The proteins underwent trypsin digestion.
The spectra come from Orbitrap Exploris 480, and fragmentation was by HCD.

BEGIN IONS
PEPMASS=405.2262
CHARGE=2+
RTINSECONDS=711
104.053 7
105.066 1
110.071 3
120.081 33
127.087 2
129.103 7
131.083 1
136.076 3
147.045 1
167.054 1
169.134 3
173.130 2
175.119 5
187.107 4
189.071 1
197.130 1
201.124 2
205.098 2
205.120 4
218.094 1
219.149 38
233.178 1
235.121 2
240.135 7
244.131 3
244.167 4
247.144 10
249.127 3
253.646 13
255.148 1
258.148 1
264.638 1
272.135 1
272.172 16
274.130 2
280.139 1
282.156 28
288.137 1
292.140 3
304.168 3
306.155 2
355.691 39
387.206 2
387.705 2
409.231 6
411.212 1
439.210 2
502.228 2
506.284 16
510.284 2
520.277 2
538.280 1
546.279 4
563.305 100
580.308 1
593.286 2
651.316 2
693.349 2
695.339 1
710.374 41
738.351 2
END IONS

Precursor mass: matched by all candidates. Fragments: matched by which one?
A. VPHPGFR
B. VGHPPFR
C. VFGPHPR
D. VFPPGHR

Answer: C
Per candidate, the matched b and y ions number 4 for A, 3 for B, 12 for C and 6 for D.

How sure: 99%
Fragment annotation:
563.305 → y5
710.374 → y6
355.691 → y6^2
219.149 → a2
120.081 → immonium F
282.156 → y5^2
506.284 → y4
272.172 → y2
253.646 → y4^2
247.144 → b2
409.231 → y3
175.119 → y1
546.279 → y5-17
292.140 → internal GPH
110.071 → immonium H
304.168 → b3
235.121 → internal PH
693.349 → y6-17
439.210 → internal FGPH
205.098 → internal FG
510.284 → a5
538.280 → b5
255.148 → y2-17